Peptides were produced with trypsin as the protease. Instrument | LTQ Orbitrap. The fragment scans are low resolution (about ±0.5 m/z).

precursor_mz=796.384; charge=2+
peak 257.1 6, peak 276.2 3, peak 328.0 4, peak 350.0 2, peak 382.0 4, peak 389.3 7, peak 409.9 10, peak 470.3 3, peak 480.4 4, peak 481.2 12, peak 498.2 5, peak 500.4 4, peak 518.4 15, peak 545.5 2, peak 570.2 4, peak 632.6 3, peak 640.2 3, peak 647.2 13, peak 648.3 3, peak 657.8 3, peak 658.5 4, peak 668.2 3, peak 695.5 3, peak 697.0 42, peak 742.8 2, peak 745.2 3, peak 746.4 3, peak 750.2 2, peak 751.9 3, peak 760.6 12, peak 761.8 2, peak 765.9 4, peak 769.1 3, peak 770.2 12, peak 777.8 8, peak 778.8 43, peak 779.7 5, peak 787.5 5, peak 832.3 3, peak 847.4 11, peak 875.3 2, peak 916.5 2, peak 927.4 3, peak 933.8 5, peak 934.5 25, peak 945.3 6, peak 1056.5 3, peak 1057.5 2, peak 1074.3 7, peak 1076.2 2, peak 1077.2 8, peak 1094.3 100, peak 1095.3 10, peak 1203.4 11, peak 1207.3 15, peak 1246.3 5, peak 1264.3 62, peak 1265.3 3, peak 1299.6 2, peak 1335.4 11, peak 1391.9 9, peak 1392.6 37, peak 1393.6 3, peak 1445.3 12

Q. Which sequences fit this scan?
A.
  AQGAGIC[Carbamidomethyl]SSIEELEK (firm, 99%)

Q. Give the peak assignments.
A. 276.2 (y2) | 389.3 (y3) | 518.4 (y4) | 647.2 (y5) | 847.4 (y7) | 934.5 (y8) | 1094.3 (y9) | 1207.3 (y10) | 1264.3 (y11) | 1335.4 (y12) | 668.2 (y12++) | 1392.6 (y13) | 697.0 (y13++) | 257.1 (b3) | 328.0 (b4) | 498.2 (b6) | 745.2 (b8) | 832.3 (b9) | 945.3 (b10) | 1074.3 (b11) | 1203.4 (b12) | 1445.3 (b14) | 916.5 (y8-H2O) | 480.4 (b6-H2O) | 481.2 (b6-NH3) | 640.2 (b7-H2O) | 927.4 (b10-H2O) | 1056.5 (b11-H2O) | 1299.6 (b13-NH3) | 470.3 (a6) | 760.6 (y6 or y14++) | 787.5 (precursor-H2O++) | 648.3 (y5 iso1) | 1095.3 (y9 iso1) | 1265.3 (y11 iso1) | 1393.6 (y13 iso1)

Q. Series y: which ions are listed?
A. y2, y3, y4, y5, y7, y8, y9, y10, y11, y12 and y13.

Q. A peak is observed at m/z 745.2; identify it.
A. Identity of m/z 745.2: b8 - the first 8 residues (AQGAGICS), charge 1+.

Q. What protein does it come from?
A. Proton pump-interactor BIP103 (BIP103, Q762B4), residues 172 to 186 (other genes whose proteins hold it: 1).

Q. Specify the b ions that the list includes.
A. b3, b4, b6, b8, b9, b10, b11, b12 and b14.